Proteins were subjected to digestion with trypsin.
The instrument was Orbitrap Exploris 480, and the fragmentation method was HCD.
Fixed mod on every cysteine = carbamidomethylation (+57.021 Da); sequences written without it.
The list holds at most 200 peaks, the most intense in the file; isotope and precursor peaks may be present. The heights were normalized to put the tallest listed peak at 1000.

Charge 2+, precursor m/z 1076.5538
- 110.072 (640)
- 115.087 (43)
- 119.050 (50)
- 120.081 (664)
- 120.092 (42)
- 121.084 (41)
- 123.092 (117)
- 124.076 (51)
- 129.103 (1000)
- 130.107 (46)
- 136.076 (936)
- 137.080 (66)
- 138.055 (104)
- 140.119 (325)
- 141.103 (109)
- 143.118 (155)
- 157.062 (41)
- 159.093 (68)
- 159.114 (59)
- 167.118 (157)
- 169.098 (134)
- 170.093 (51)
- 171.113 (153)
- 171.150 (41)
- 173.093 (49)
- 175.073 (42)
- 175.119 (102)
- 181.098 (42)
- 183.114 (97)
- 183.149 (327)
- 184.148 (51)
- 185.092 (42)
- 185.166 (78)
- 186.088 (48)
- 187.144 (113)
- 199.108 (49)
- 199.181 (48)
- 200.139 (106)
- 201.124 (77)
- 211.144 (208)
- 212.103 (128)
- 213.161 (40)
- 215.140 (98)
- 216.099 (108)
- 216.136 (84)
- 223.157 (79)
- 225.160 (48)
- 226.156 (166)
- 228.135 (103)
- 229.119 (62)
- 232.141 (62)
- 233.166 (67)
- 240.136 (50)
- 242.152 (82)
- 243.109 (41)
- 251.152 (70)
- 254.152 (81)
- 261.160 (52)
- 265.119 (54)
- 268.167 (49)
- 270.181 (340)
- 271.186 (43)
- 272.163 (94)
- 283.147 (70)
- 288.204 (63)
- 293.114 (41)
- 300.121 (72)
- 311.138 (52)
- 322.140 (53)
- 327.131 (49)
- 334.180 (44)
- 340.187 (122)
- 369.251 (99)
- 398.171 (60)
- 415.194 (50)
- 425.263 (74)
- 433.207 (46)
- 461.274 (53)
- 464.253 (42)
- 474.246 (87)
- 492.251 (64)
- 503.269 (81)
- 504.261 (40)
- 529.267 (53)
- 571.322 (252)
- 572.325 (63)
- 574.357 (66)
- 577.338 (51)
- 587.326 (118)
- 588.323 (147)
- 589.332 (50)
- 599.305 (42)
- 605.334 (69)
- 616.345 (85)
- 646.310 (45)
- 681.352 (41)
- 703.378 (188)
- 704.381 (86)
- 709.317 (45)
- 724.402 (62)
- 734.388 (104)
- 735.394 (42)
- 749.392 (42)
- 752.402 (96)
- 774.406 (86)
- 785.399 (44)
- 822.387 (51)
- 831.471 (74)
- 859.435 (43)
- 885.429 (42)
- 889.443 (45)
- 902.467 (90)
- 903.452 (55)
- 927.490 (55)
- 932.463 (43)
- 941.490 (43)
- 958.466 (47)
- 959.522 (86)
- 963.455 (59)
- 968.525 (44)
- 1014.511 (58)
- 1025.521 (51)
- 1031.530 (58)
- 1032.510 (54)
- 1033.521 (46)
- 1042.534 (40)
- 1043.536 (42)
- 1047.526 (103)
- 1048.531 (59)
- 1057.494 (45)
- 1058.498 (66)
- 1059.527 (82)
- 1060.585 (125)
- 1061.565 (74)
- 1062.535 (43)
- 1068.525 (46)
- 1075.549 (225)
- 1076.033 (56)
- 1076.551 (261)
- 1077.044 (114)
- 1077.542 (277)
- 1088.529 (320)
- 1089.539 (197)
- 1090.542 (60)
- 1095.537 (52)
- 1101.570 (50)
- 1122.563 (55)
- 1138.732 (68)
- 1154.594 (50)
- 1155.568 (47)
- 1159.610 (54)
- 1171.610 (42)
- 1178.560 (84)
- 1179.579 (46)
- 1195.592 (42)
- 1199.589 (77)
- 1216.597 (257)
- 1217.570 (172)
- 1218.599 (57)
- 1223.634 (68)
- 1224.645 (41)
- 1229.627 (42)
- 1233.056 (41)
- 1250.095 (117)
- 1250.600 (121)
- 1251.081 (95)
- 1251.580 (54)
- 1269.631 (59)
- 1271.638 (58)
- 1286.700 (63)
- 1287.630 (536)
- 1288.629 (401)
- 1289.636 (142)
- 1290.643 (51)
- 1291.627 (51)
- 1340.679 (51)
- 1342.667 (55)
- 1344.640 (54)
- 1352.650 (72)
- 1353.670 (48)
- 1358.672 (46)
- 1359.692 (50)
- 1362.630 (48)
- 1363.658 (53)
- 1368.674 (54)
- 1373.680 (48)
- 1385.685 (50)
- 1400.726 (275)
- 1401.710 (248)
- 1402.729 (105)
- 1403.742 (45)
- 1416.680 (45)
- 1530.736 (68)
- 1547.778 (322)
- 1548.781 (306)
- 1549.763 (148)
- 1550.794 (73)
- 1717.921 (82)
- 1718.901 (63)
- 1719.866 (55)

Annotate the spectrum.
y1 +R 175.119
y2 +L 288.204
y3 +H 425.263
y4 +Y 588.323
y5 +W 774.406
y6 +Q 902.467
y8 +GE 1088.529
y9 +Q 1216.597
y10 +A 1287.630
y11 +I 1400.726
y12 +F 1547.778
y14++ +GI 859.435
b2 +GL 171.113
b3 +T 272.163
b5 +YG 492.251
b6 +I 605.334
b7 +F 752.402
y6-NH3 885.429
y10-H2O 1269.631
y12-NH3 1530.736
y15-NH3++ 932.463
b3-H2O 254.152
b6-H2O 587.326
b7-H2O 734.388
a2 143.118
a5 464.253
a6 577.338
a7 724.402
precursor++ 1076.551
TYG internal 322.140
YGI internal 334.180
imm(H) 110.072
imm(F) 120.081
imm(Y) 136.076
imm(W) 159.093
imm(F) 13C 121.084
imm(Y) 13C 137.080
y4 13C 589.332
b7-H2O 13C 735.394
precursor++ 13C 1077.044
precursor++ 13C2 1077.542
y8 13C 1089.539
y8 13C2 1090.542
y10 13C 1288.629
y10 13C2 1289.636
y10 13C3 1290.643
y12 13C 1548.781

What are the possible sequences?
GLTYGIFIAQGEQWYHLR
How sure: secure, 99%

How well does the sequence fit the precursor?
theoretical_mz=1076.5524; error=+1.3 ppm.

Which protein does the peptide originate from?
Sterol 26-hydroxylase, mitochondrial (Cyp27a1, Q9DBG1), residues 143 to 160.

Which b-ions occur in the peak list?
b2, b3, b5, b6 and b7.

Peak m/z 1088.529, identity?
m/z 1088.529 is assigned as y8, that is, the last 8 residues (GEQWYHLR), charge 1+.